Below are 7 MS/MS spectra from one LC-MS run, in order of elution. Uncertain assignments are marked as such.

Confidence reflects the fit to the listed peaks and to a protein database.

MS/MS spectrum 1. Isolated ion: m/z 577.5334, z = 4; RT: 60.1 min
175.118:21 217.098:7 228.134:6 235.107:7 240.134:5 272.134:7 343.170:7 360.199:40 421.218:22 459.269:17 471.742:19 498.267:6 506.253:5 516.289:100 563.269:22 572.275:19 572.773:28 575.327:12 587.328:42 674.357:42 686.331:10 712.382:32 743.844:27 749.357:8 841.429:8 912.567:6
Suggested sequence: RLTGFHETSN(+0.98)INDFSAGVANR
Posterior probability: 65%
Not ruled out: RLTGFHETSNIN(+0.98)DFSAGVANR, 30%
Taxon: Felis catus
Annotated peaks, assuming the first: y1 (175.118), y3 (360.199), y4 (459.269), y5 (516.289), y6 (587.328), y7 (674.357), b5 (575.327), b6 (712.382), b7 (841.429), b7++ (421.218), b8++ (471.742), b10++ (572.773), b12++ (686.331), b13++ (743.844), y2-NH3 (272.134), y3-NH3 (343.170), b9-H2O++ (506.253), int. FS-H2O (217.098), int. IN (228.134), int. FS (235.107)

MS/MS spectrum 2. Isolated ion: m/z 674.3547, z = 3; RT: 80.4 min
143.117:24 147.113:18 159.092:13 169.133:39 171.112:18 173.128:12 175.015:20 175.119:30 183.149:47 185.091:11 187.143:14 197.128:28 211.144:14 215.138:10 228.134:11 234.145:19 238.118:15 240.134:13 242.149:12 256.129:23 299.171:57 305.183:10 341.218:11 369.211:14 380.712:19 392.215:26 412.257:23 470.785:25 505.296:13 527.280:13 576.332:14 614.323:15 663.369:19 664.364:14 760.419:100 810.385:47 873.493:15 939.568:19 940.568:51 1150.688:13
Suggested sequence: AVQLMASSN(+0.98)GSVLPSALSASK at M+2
Posterior probability: 80%
Not ruled out: AVQLMASSNGSVLPSALSASK at M+3, 10%
Taxon: Felis catus
Annotated peaks, assuming the first: y1 (147.113), y2 (234.145), y3 (305.183), y4 (392.215), y5 (505.296), y6 (576.332), y7 (663.369), y8 (760.419), y8++ (380.712), y9 (873.493), b2 (171.112), b3 (299.171), b4 (412.257), b6 (614.323), a2 (143.117), int. LP-CO (183.149), int. PS (185.091), int. LP (211.144), int. VQ (228.134), int. PSA-H2O (238.118), int. QL (242.149), int. PSA (256.129), int. VQL (341.218), int. LPSA (369.211), int. PSALSA (527.280)

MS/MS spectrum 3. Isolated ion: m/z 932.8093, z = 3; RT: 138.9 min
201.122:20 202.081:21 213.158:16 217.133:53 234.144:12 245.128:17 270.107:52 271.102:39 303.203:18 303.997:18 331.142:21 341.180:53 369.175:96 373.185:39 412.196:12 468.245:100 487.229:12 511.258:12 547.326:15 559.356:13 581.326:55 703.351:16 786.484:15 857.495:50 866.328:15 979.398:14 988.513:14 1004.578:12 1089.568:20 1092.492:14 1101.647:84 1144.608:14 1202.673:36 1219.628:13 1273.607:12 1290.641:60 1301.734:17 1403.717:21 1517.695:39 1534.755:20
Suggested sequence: (+26.02)-AGDVVLVIPFQNPEEQDEGWLMGVK
Posterior probability: 40%
Annotated peaks: y3 (303.203), y5 (547.326), y13 (1517.695), b3 (270.107), b4 (369.175), b5 (468.245), b6 (581.326), y11-H2O (1273.607), a4 (341.180), int. PFQ (373.185), int. PFQN (487.229)

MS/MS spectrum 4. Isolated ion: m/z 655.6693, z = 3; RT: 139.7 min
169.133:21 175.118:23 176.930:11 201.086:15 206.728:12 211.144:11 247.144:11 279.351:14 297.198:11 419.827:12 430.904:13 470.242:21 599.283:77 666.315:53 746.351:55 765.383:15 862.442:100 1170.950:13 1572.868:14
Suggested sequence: (+26.02)-LAMQEFMILPVGAESFR
Posterior probability: 90%
Taxon: Felis catus
Annotated peaks: y1 (175.118), y6 (666.315), y7 (765.383), y8 (862.442), b2 (211.144), b4 (470.242), b5 (599.283), b6 (746.351), int. AE (201.086)

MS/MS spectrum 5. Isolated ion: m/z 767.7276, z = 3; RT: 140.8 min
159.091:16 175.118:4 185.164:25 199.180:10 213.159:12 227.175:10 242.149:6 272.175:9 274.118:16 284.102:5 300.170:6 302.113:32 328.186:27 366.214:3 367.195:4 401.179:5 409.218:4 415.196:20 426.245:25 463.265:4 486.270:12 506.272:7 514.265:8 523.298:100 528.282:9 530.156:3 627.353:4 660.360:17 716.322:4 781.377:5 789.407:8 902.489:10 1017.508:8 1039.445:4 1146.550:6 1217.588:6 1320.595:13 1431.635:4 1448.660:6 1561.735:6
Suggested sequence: LVDWIILQCAEDIEHPPPGR
Posterior probability: 99%
Taxon: Felis catus
Annotated peaks: y1 (175.118), y4 (426.245), y5 (523.298), y6 (660.360), y7 (789.407), y8 (902.489), y9 (1017.508), y10 (1146.550), y11 (1217.588), y12 (1320.595), y13 (1448.660), y14 (1561.735), y14++ (781.377), b2 (213.159), b3 (328.186), b4 (514.265), b5 (627.353), y4-NH3 (409.218), y5-NH3 (506.272), y13-NH3 (1431.635), y13-NH3++ (716.322), a2 (185.164), a4 (486.270), int. II-CO (199.180), int. II (227.175), int. LQ (242.149), int. WI-CO (272.175), int. DW-CO (274.118), int. WI (300.170), int. DW (302.113), int. VDW (401.179), int. DWI (415.196), int. DWII (528.282), W immonium (159.091)

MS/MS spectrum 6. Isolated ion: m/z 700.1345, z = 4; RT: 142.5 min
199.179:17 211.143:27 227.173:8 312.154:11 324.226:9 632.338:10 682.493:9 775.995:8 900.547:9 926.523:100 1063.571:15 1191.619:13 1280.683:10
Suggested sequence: DVPIIIDADGLWLIAQHPALIHGYR at M+1
Posterior probability: 50%
Not ruled out: DVPIIIDADGLWLIAQ(+0.98)HPALIHGYR, 5%
Annotated peaks, assuming the first: y8 (926.523), y9 (1063.571), y10 (1191.619), b3 (312.154), int. PI (211.143), int. PII (324.226)

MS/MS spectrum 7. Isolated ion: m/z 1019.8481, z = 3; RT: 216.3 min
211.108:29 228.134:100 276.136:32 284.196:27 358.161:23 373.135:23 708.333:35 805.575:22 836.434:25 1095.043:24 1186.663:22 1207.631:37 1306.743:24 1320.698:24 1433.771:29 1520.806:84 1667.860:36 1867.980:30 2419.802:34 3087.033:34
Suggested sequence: VQEDLEAEFQSLFSLLEELKEGMLMK at M+1
Posterior probability: 90%
Taxon: Felis catus
Annotated peaks: y6 (708.333), y7 (836.434), y11 (1320.698), y12 (1433.771), y13 (1520.806), y14 (1667.860), y16 (1867.980), b2 (228.134), b2-NH3 (211.108), int. FQ (276.136), int. EDL (358.161), int. QED (373.135)

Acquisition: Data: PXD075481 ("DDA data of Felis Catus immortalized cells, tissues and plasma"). Species of origin: Felis catus. Sample details: material: brain tissue; health: healthy. Enzyme: trypsin. The instrument was Q Exactive HF, and the fragmentation method was HCD.